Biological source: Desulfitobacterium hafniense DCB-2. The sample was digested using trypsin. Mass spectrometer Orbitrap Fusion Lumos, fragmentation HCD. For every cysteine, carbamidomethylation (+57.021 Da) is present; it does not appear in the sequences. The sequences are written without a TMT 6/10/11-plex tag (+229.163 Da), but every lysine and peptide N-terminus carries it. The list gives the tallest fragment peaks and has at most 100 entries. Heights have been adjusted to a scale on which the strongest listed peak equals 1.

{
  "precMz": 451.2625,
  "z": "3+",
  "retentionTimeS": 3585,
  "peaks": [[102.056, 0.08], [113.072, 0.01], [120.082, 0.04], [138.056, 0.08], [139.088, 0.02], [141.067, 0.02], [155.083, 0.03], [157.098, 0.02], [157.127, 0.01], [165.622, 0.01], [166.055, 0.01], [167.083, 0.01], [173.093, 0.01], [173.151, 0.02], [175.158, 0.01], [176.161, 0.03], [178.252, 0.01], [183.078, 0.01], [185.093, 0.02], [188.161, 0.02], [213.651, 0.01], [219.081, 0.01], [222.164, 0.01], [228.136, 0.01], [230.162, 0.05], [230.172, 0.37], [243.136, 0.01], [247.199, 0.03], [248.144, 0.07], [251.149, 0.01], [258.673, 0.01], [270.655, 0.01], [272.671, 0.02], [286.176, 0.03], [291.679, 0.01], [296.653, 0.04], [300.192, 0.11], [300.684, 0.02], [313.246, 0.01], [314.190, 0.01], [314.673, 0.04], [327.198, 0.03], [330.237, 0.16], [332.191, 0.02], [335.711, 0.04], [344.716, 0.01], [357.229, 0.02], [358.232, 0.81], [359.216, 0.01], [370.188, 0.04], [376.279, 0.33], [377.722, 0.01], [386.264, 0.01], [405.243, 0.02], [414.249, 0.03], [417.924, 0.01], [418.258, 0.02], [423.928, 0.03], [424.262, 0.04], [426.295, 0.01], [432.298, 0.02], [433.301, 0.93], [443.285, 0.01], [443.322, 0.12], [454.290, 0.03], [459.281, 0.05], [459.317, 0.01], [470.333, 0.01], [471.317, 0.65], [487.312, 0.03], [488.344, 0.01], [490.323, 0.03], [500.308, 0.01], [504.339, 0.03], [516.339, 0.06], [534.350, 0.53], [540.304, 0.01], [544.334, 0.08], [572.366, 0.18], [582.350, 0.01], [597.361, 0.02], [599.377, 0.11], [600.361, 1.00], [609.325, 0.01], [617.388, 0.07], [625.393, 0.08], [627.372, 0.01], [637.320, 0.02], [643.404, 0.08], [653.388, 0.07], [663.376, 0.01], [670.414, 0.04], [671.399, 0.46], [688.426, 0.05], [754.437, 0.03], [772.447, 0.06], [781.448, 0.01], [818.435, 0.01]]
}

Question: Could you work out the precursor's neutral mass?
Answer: The value is 1350.766 Da, the product of (m/z − 1.00728) and 3.

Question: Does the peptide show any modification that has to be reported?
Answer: Yes. Reportable: oxidation on M5.

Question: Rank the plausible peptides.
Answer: QLEAM[+15.9949]TGK
How sure: 0.99
Also possible: none in contention

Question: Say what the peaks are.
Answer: b3 600.361; y2 433.301; b1 358.232; b2 471.317; y3 534.350; b4 671.399; whole tag 230.172; y1 376.279; a3 572.366; a1 330.237; a2 443.322; a4 643.404; immonium E 102.056; y4-CH4SO 617.388; b4-H2O 653.388; y3-H2O 516.339; y5-CH4SO 688.426; b5-CH4SO 754.437; b2-NH3 454.290; y4-H2O++ 332.191; b3-H2O 582.350; y3-H2O++ 258.673; internal AM[+15.9949] 219.081; internal LE 243.136; y4-H2O 663.376; b5 818.435

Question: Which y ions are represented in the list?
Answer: y1, y2 and y3.